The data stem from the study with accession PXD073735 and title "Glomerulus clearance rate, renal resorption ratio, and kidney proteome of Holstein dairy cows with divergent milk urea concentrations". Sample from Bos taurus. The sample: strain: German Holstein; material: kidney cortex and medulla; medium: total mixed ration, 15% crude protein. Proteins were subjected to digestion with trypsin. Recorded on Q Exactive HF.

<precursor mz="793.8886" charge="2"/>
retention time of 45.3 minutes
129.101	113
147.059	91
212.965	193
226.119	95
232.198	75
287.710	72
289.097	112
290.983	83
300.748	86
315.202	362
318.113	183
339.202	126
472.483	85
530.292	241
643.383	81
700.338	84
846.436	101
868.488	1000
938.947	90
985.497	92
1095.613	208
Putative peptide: MADC[+71.0371]GGLPQISQPAK
Assignment confidence: probable
Other contenders: none
Chemical formula: C66H111N19O22S2
Calculated mass: 1585.7592 Da
Matched intensity: 71%
Bond coverage: 6 of 14
Organism: Bos taurus
Residues whose order the peaks leave open: M1-D3, G5-L7, P8-Q9, S11-Q12, P13-K15
Matched peaks: 129.10 y1-18, 226.12 internal PQ, 289.10 internal C[+71.0371]GG, 315.20 y3, 318.11 b3, 339.20 internal LPQ, 530.29 y5, 643.38 y6, 868.49 y8, 1095.61 y11